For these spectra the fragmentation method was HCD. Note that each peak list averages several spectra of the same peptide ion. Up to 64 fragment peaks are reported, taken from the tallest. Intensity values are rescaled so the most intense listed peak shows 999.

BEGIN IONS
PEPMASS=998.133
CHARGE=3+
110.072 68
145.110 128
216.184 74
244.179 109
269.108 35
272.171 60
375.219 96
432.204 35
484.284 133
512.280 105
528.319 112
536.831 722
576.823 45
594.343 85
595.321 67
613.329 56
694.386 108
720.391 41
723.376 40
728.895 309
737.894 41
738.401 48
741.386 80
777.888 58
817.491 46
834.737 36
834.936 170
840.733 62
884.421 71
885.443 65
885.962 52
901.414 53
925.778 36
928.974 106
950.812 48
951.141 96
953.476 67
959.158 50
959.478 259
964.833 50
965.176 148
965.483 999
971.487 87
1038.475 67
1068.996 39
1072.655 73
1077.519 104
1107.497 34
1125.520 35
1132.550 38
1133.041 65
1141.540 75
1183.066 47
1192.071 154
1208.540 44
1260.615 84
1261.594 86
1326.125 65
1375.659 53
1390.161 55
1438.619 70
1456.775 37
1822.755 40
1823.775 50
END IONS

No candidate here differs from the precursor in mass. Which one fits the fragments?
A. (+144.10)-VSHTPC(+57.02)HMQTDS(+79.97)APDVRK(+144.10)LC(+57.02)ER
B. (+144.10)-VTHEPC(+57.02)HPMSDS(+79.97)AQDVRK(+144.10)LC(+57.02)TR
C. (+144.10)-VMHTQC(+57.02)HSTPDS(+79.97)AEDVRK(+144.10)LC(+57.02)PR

Best fit: C

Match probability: 0.99
Peak labels:
  965.483 precursor-H3PO4 3+
  536.831 y7 2+
  728.895 y11-H3PO4 2+
  834.936 y13-H3PO4 2+
  1192.071 y19-H3PO4 2+
  484.284 a3
  145.110 cleaved tag
  528.319 y7-NH3 2+
  244.179 b1
  694.386 y10 2+
  928.974 y15-H3PO4 2+
  512.280 b3
  1077.519 y17-H3PO4 2+
  375.219 b2
  594.343 y8 2+
  1260.615 y20-H3PO4 2+
  741.386 b5
  1141.540 y18-H3PO4 2+
  216.184 a1
  1072.655 y7
  1438.619 b11
  110.072 imm(H)
  1038.475 b7
  595.321 b4-H2O
  1326.125 y21-H3PO4 2+
  272.171 y2
  777.888 y11 2+
  613.329 b4
  901.414 b6
  1823.775 b15-H3PO4 M+1
  817.491 y5
  1208.540 b9-H2O
  723.376 b5-H2O
  1822.755 b15-H3PO4
  1456.775 y11-H3PO4
  1125.520 b8
  269.108 int(MH)
  432.204 y3
  1107.497 b8-H2O